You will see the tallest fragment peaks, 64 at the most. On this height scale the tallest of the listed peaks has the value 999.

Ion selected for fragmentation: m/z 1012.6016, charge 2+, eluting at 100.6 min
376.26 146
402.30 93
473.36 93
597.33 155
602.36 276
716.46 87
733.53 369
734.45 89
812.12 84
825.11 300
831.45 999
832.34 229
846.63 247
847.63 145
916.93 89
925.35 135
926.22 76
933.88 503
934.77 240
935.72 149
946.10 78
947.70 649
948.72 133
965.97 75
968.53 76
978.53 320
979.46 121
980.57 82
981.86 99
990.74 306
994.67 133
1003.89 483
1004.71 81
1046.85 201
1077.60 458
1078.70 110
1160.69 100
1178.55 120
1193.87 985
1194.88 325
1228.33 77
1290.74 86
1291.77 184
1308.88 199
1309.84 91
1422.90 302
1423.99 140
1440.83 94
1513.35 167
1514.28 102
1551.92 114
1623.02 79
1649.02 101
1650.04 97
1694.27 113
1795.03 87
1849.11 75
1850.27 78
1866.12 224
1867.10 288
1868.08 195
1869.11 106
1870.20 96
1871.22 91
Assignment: [TMT6plex]-TAAENDFVTLK[TMT6plex]K[TMT6plex] - 0.99
Mods: a TMT 6/10/11-plex tag on the N-terminus, a TMT 6/10/11-plex tag on K11 and a TMT 6/10/11-plex tag on K12
Theoretical neutral mass: 2023.1922 Da
Precursor mass error: -1.8 ppm
Explained intensity: 67%
Bond coverage: 10 of 11
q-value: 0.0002
Source protein: Keratin, type II cytoskeletal 2 epidermal (KRT2, P35908)
Precursor neutral mass: 2023.189 Da
Order not shown by the fragments: T1-A2
Interpreted peaks:
y1 376.26
b2 402.30
b3 473.36
b4 602.36
b5 716.46
y2 733.53
y2 isotope 734.45
y10²⁺ 812.12
b11²⁺ 825.11
b6 831.45
b6 isotope 832.34
y3 846.63
y3 isotope 847.63
y4 947.70
y4 isotope 948.72
b7 978.53
b7 isotope 979.46
precursor-H2O²⁺ 1003.89
y5 1046.85
b8 1077.60
b8 isotope 1078.70
b9-H2O 1160.69
b9 1178.55
y6 1193.87
y6 isotope 1194.88
b10 1291.77
y7 1308.88
y7 isotope 1309.84
y8 1422.90
y8 isotope 1423.99
y9 1551.92
y10 1623.02
b11 1649.02
b11 isotope 1650.04

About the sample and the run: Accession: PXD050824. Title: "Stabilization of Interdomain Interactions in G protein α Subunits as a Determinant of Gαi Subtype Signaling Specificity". This one is from Homo sapiens. The protease here was trypsin. MS instrument: Orbitrap Fusion | fragmentation: CID. MS2 resolution: low (0.5 m/z tolerance).